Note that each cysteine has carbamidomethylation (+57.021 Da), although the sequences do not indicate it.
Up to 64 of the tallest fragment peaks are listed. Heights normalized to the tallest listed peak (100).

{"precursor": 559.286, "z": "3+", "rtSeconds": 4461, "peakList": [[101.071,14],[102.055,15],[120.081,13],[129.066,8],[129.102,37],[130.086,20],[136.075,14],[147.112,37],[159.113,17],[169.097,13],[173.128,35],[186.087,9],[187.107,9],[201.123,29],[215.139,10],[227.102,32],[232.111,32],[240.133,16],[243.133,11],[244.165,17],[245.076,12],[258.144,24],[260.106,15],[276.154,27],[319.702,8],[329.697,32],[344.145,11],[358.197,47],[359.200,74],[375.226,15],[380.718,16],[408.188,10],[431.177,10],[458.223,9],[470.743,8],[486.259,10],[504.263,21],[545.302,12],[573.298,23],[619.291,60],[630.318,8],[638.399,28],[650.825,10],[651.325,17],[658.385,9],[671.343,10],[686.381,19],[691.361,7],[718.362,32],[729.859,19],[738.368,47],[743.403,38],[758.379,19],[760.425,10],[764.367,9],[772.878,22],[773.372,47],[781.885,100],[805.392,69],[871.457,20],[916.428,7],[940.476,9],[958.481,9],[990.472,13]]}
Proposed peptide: LSSREIGQSVDEVEK, 99%
Mods: none | Molecular formula: C69H118N20O28 | Share of listed intensity explained: 72% | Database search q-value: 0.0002 | Neutral mass: 1674.836 Da | Residues whose order the peaks leave open: S3-E5
Peak labels:
781.885: y_14²⁺
805.392: y_7
619.291: y_5
773.372: y_14-NH3²⁺
738.368: y_13²⁺
358.197: y_3-NH3
743.403: b_7
147.112: y_1
129.102: y_1-H2O
173.128: a_2
718.362: y_6
201.123: b_2
276.154: y_2
258.144: y_2-H2O
573.298: b_5
772.878: y_14-H2O²⁺
504.263: y_4
871.457: b_8
130.086: y_1-NH3
729.859: y_13-NH3²⁺
686.381: b_6
651.325: b_12²⁺
159.113: internal SV-CO
375.226: y_3
102.055: E immonium
101.071: Q immonium
169.097: internal SV-H2O
990.472: y_9
245.076: internal DE
545.302: a_5
243.133: internal EI
344.145: internal VDE
215.139: internal EI-CO
431.177: internal SVDE
486.259: y_4-H2O
186.087: internal GQ
187.107: internal SV
940.476: b_9-H2O
458.223: y_8-H2O²⁺
658.385: a_6
470.743: b_9-H2O²⁺
916.428: y_8-NH3

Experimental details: The sample was sourced from Homo sapiens. Conditions of this sample: material: brain; extract: sarkosyl-insoluble fraction; method: label-free LC-MS/MS, Q Exactive Plus. Cleaved with trypsin. Dissociation method: HCD.